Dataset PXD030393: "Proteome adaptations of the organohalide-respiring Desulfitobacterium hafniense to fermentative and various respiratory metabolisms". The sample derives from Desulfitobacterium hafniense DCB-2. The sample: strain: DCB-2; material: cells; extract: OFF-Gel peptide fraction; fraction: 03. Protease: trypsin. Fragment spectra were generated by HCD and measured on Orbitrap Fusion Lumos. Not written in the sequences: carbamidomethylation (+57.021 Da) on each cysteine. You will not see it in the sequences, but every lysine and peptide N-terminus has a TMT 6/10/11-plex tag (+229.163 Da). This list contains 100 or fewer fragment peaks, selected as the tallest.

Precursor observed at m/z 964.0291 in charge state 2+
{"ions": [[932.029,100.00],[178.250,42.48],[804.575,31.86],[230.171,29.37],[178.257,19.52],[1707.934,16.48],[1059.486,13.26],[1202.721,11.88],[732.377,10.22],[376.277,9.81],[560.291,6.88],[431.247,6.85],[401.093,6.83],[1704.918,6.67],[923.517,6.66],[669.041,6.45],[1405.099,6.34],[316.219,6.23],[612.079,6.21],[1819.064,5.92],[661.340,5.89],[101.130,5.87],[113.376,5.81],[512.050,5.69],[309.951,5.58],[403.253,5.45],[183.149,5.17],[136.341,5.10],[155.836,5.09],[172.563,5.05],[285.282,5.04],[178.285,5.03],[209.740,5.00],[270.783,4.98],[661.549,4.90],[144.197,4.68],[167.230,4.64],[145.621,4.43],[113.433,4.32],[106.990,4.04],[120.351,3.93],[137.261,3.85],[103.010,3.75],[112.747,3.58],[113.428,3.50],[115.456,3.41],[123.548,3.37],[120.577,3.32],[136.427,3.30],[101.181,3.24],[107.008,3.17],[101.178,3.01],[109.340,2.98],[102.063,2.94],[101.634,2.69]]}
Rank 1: NSETAM[Oxidation]EDAKK
P(correct): 0.99
PTMs: oxidation on M6; Chemical formula: C72[13C]12H142N17[15N]3O28S; Mass error: +5.2 ppm; Bonds covered: 6 of 10; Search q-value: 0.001; Organism: Desulfitobacterium hafniense; Precursor neutral mass: 1926.044 Da; Termini: one end was not made by the enzyme; Residues whose order the peaks leave open: N1-S2, M6-D8, A9-K10
Fragment assignments: intact tag at 230.17; a1 at 316.22; y1 at 376.28; a2 at 403.25; b2 at 431.25; b3 at 560.29; b4 at 661.34; b5 at 732.38; y3 at 804.58; prec-CH4SO^2 at 932.03; b8-CH4SO at 1059.49; y7-CH4SO at 1202.72